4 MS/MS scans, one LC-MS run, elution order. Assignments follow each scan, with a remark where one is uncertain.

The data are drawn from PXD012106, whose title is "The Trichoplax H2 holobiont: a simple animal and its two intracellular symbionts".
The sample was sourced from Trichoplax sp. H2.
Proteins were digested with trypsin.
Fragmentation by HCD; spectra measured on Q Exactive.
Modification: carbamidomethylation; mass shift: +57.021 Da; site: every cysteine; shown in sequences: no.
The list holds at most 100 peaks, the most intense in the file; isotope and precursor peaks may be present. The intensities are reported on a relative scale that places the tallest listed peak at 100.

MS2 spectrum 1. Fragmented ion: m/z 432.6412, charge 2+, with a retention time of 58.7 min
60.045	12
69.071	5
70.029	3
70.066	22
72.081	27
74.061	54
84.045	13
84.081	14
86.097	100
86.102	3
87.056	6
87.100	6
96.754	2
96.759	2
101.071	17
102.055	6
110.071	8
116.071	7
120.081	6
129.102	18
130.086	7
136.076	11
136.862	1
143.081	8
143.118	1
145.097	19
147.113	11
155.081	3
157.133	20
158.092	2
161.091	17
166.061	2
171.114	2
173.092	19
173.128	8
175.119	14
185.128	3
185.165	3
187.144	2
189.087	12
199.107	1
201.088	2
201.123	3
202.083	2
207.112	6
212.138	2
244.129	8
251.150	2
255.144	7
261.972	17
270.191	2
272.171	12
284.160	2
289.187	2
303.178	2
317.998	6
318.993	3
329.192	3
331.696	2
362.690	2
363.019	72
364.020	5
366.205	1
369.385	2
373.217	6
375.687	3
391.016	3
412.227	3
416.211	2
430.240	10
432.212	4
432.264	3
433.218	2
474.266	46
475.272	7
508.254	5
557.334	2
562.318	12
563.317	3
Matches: unassigned
Observed mass: 863.268 Da

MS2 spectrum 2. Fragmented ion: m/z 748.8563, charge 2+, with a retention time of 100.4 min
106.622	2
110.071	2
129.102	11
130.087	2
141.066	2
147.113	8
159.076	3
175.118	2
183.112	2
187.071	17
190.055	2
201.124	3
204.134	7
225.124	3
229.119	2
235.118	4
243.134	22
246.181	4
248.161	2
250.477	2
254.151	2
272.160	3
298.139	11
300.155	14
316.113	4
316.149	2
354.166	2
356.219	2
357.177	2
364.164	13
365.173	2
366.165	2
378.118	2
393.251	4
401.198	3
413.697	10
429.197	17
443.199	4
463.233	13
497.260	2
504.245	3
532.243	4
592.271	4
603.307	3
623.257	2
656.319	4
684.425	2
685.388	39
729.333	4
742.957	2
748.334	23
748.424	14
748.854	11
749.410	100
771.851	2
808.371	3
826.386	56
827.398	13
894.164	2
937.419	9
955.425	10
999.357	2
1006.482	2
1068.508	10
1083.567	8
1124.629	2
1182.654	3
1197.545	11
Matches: no confident match
Observed mass: 1495.698 Da

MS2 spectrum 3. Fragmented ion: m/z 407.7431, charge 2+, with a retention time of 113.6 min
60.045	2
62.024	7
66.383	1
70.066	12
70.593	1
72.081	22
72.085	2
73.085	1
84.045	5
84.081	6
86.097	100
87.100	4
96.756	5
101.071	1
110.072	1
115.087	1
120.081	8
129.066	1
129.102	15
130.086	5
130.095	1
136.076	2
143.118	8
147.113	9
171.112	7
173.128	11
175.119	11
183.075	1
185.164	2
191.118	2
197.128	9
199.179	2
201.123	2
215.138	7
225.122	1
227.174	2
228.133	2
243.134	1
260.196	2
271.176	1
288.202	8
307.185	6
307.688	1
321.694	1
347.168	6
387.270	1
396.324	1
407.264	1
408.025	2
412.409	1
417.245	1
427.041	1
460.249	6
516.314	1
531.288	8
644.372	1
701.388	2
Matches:
#1 LGLNEIR, 0.95
Modified residues: none
Source protein: ADP-ribosylation factor (TRIADDRAFT_19616, B3RIL9)
Observed mass: 813.472 Da
Order not shown by the fragments: none
Marked peaks: 175.119 is y1, 288.202 is y2, 417.245 is y3, 531.288 is y4, 644.372 is y5, 701.388 is y6, 171.112 is b2, 271.176 is y2-NH3, 143.118 is a2, 215.138 is int. EI-CO, 225.122 is int. EI-H2O, 228.133 is int. LN, 243.134 is int. EI, 84.045 is immonium E-H2O, 86.097 is immonium L/I, 87.100 is immonium L/I isotope

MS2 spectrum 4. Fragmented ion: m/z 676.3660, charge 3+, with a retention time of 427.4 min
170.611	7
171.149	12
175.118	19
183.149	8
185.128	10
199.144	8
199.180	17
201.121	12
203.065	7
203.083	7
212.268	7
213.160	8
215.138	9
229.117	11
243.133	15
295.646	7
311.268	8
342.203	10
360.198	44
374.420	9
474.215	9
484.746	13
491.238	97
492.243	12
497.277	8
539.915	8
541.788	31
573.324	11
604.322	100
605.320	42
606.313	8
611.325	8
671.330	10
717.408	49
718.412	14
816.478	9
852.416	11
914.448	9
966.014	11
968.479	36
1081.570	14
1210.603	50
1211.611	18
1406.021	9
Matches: unassigned
Observed mass: 2026.076 Da